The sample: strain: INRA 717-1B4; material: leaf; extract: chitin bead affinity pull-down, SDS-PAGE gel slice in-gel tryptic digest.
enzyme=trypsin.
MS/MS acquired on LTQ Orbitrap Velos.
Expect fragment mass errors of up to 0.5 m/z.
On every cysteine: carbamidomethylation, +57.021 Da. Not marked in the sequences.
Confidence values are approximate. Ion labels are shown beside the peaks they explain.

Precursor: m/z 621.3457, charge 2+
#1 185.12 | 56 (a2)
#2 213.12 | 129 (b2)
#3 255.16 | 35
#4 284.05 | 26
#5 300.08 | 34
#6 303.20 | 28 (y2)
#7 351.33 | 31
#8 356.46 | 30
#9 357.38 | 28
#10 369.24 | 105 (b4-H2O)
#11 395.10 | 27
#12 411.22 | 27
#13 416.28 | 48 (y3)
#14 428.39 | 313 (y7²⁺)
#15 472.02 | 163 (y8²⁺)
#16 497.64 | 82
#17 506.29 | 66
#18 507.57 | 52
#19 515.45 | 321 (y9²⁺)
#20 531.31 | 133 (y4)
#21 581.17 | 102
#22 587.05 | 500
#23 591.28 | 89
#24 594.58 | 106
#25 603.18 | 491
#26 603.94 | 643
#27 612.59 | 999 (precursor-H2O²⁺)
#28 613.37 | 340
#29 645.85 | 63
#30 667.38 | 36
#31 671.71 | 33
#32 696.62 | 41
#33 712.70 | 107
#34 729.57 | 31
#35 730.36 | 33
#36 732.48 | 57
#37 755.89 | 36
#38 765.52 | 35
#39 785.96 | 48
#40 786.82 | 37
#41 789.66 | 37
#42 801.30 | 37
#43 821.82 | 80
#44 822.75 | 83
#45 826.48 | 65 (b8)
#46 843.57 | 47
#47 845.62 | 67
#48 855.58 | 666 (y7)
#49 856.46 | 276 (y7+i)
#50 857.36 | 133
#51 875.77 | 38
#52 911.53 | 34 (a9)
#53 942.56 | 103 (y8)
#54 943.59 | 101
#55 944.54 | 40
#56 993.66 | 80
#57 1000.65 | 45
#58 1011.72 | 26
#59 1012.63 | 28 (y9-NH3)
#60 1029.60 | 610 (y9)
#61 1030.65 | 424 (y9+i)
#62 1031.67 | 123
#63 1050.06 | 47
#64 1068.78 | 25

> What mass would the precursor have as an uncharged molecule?
The m/z less the proton mass (1.00728), all multiplied by 2, is 1240.677 Da.

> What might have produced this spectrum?
VLSSPNLDIQR
Estimated confidence: 0.99

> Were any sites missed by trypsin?
No site was missed.

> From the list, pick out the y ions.
y2, y3, y4, y7, y8 and y9.

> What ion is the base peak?
Ion precursor-H2O²⁺ is the peak at m/z 612.59: the whole peptide after loss of water.